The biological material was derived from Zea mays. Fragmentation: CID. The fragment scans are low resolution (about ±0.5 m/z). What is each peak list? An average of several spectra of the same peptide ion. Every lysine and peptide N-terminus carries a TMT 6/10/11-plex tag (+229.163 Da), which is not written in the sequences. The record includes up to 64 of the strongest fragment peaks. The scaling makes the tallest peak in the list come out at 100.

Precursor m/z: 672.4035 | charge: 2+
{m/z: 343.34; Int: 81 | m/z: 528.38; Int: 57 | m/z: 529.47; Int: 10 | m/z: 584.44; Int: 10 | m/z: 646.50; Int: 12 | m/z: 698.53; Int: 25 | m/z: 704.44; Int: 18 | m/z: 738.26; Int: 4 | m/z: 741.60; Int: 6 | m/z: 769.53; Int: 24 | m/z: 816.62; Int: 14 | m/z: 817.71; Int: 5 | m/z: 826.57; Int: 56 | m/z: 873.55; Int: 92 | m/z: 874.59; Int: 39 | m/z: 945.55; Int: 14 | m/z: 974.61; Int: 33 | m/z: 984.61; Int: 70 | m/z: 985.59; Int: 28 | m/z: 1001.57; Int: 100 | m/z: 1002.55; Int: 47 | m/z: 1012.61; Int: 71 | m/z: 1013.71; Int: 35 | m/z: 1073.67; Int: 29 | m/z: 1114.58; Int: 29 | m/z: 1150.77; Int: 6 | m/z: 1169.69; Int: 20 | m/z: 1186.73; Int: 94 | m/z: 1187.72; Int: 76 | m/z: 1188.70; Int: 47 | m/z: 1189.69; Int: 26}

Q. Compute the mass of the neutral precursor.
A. By the relation M = (m/z − 1.00728) × 2, M is 1342.792 Da.

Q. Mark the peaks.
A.
y6: 646.50
y8: 816.62
y9: 873.55
y10: 1001.57
b1: 343.34
b3: 528.38
b5: 698.53
b6: 769.53
b7: 826.57
b10: 1169.69
y10-NH3: 984.61
a6: 741.60
a8: 945.55
b3 M+1: 529.47
y8 M+1: 817.71
y9 M+1: 874.59
y10-NH3 M+1: 985.59
y10 M+1: 1002.55

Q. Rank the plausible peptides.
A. IQGIGAGFVPR
ID confidence: 0.99